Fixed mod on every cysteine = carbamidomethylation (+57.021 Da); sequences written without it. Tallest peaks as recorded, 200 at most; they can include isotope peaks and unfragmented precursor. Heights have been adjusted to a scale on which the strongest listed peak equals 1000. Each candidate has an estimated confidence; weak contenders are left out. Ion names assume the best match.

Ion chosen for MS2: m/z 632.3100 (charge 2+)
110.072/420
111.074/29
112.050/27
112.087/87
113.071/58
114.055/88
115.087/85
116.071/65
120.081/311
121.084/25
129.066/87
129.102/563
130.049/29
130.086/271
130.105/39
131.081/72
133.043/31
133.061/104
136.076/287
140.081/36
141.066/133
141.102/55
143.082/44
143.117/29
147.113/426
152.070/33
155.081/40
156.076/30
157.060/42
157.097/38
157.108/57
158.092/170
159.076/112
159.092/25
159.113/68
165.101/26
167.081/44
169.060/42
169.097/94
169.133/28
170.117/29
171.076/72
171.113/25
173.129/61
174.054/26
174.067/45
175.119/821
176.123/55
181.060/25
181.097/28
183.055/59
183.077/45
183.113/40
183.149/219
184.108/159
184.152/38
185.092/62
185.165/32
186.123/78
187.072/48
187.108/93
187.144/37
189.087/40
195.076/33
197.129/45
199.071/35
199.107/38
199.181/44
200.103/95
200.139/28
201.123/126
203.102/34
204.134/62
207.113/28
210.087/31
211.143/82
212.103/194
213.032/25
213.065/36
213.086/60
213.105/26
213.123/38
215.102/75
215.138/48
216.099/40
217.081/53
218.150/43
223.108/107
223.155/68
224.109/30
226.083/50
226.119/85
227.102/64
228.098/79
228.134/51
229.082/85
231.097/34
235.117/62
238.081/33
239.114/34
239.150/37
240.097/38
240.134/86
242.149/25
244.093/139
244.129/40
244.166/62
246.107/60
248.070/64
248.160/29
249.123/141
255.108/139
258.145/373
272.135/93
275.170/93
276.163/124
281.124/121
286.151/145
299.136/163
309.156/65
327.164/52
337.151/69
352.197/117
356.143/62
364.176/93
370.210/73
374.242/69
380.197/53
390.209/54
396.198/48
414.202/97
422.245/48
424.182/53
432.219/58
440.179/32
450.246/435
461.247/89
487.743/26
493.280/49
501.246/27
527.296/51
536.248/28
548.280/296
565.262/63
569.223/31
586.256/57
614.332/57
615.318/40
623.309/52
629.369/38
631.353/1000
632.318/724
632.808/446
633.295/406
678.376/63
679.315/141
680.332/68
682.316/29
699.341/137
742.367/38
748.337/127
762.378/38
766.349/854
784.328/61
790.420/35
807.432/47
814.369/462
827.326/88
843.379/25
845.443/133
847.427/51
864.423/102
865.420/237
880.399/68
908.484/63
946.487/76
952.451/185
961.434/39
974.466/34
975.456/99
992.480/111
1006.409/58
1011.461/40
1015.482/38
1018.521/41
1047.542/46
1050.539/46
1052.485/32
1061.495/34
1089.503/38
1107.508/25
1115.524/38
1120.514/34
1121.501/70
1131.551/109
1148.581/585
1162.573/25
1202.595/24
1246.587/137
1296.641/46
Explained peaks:
175.12 y1 +R
450.25 y3 +FQ
864.42 y7
992.48 y8 +Q
1148.58 y9 +R
272.14 b2 +DR
586.26 b5 +QGE
699.34 b6 +L
814.37 b7 +D
961.43 b8 +F
1089.50 b9 +Q
157.11 y1-H2O
158.09 y1-NH3
286.15 y2-NH3
974.47 y8-H2O
975.46 y8-NH3
487.74 y8-H2O^2
1131.55 y9-NH3
255.11 b2-NH3
682.32 b6-NH3
536.25 b9-H2O^2
1061.50 a9
112.09 imm(R-NH3)
120.08 imm(F)
121.08 imm(F) iso1
176.12 y1 iso1
Peptide: DRQGELDFQR (99%)
PTMs: none
Chemical formula: C52H82N18O19
Explained intensity: 21%
Backbone bonds with an ion: 8 of 9
Precursor neutral mass: 1262.605 Da

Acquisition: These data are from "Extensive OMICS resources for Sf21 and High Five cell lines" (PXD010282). Organisms in this study: Spodoptera frugiperda and Trichoplusia ni. Conditions of this sample: strain: Sf21; material: cells; extract: tryptic peptides, high pH reversed-phase prefractionated; method: MaxQuant Andromeda peak list, HCD FTMS. Enzyme: trypsin. Note that fragments of known charge are reported as if singly charged.